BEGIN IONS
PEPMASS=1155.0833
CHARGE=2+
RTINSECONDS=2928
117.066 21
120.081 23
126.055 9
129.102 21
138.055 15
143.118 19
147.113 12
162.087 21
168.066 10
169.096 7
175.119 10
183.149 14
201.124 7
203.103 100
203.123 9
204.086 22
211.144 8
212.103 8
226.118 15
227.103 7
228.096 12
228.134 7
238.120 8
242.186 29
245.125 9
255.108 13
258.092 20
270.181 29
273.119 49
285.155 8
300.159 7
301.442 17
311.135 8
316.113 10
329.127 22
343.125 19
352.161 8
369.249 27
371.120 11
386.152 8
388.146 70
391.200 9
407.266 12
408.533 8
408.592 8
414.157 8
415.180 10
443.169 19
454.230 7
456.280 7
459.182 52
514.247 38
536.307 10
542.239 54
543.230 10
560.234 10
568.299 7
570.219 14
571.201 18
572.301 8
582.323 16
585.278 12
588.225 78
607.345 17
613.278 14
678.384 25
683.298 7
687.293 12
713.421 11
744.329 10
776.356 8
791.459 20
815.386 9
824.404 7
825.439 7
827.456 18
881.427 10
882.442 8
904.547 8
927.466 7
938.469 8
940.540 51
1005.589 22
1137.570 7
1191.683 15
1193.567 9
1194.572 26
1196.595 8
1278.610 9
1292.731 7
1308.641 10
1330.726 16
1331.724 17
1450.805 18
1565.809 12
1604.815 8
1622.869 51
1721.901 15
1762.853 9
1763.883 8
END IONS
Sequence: [Carbamidomethyl]-SQDAEVGDGTTSVTLLAAEFLK, leaning, 75%
Annotated peaks:
a1: 117.066
immonium F: 120.081
y1-H2O: 129.102
y1: 147.113
y2-H2O: 242.186
a2: 245.125
b2-H2O: 255.108
b2: 273.119
internal DAE: 316.113
internal LLAA: 369.249
b3-NH3: 371.120
b3: 388.146
y3: 407.266
internal DAEV: 415.180
b4: 459.182
y4: 536.307
a5: 560.234
b5-H2O: 570.219
b5-NH3: 571.201
b5: 588.225
y5: 607.345
y6: 678.384
b6: 687.293
b7: 744.329
y7: 791.459
y8: 904.547
y9: 1005.589
y11: 1191.683
y12: 1292.731
y14: 1450.805
y16: 1622.869
y17: 1721.901

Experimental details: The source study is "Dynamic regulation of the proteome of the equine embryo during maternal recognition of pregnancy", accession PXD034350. The origin of the sample is Equus caballus. Embryo samples concentrated on 10K Amicon filters, short SDS-PAGE, in-gel reduction, alkylation, LysC and trypsin digestion; nano-LC on a 50 cm C18 EasySpray column coupled to a Q Exactive HF-X, data-dependent acquisition, MaxQuant analysis. Sample conditions: material: embryo (conceptus). Digestion enzyme: trypsin. Peptide fragmentation: HCD.